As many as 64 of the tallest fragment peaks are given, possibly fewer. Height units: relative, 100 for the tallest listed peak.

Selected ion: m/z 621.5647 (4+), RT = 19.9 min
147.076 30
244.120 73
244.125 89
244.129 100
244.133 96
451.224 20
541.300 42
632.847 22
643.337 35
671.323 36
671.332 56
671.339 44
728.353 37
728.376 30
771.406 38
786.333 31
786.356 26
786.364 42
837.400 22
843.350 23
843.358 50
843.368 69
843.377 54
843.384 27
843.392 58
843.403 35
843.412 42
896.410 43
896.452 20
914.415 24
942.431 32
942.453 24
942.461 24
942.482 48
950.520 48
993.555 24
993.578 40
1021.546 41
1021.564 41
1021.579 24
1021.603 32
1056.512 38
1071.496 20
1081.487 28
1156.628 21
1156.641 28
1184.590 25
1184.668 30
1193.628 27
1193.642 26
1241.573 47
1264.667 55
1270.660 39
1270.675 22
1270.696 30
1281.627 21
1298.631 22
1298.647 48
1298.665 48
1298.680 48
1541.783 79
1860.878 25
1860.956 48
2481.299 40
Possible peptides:
* DWRNVDGVNYASITRNQHIPQ [99%]
Modified residues: none
Chemical formula: C107H163N35O34
Theoretical neutral mass: 2482.2102 Da
Mass error: +7.9 ppm
Observed mass: 2482.230 Da
Order taken from the database: W2-V5, S12-I13, T14-I19
Interpreted peaks:
y1: 147.076
y2: 244.129
y11^2: 632.847
a5: 643.337
b5: 671.323
y13^2: 771.406
b6: 786.356
b7: 843.377
b8: 942.453
y8: 993.555
b9: 1056.512
y20^2: 1184.590
y10: 1193.642
y11: 1264.667
y13: 1541.783

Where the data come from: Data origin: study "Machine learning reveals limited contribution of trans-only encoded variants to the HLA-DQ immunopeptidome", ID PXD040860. Organism(s): Homo sapiens. Sample details: run type: fraction series; strain: IHW09013; material: HLA-homozygous B lymphoblastoid cells; medium: RPMI with 15% fetal bovine serum and sodium pyruvate; extract: HLA-DQ-bound peptides (SPVL3 antibody affinity eluate); fraction: RP-HPLC fraction 21. Protease digestion: not performed. Instrument for these spectra: TripleTOF 5600.